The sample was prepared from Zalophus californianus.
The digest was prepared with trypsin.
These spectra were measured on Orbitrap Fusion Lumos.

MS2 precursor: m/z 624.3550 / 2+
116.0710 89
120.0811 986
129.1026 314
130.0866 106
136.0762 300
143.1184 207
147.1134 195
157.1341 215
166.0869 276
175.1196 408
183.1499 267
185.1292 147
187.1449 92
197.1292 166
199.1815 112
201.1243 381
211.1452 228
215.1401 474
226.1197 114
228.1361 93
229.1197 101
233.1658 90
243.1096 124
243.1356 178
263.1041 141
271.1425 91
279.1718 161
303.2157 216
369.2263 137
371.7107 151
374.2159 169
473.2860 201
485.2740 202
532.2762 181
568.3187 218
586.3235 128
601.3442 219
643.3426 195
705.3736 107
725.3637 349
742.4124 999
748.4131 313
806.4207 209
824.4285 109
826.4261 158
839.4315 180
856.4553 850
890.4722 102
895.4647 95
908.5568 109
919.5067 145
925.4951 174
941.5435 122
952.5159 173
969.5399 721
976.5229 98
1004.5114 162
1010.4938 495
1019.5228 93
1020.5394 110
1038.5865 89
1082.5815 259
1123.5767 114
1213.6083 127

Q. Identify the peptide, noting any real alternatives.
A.
- KTDIQGVNLLF | 0.99

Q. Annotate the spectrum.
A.
b7 742.4124
imm. F 120.0811
b8 856.4553
b9 969.5399
y1 166.0869
b9 2+ 485.2740
b6 643.3426
b8-NH3 839.4315
b9-NH3 952.5159
y2 279.1718
b7 2+ 371.7107
b5 586.3235
a9 941.5435
internal GVN 271.1425